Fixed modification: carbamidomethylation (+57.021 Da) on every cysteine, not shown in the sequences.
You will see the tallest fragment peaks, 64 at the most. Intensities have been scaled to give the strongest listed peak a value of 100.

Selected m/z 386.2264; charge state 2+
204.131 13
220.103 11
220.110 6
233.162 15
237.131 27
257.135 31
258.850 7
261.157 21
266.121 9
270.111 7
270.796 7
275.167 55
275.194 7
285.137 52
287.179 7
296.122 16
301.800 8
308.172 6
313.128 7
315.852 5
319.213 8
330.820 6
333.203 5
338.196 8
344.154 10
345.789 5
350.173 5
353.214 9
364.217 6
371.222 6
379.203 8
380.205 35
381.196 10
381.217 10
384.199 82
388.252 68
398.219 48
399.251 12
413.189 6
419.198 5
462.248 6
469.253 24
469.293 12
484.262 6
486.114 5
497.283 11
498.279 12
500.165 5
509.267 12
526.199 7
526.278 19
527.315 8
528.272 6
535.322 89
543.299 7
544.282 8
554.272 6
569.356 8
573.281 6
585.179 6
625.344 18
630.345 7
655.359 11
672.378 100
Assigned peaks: y2 204.13; y3 275.17; y4 388.25; y5 535.32; y6 672.38; b2 237.13; b3 384.20; b4 497.28; b6 625.34; y4-NH3 371.22; y6-NH3 655.36; FI-CO internal 233.16; FI internal 261.16; HFI internal 398.22; HFIA internal 469.25
Proposed sequence: VHFIAGK [firm]
Calculated mass: 770.4439 Da; Explained intensity: 55%; Species: Caulobacter vibrioides; Neutral mass: 770.438 Da; Termini: one end was not made by the enzyme; Residues whose order the peaks leave open: none

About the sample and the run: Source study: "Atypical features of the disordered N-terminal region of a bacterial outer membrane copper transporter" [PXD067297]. Species: Caulobacter vibrioides NA1000. Recorded for this sample: strain: NA1000; medium: PYE. The protein sample was treated with trypsin for digestion. The measurements were made on timsTOF Pro.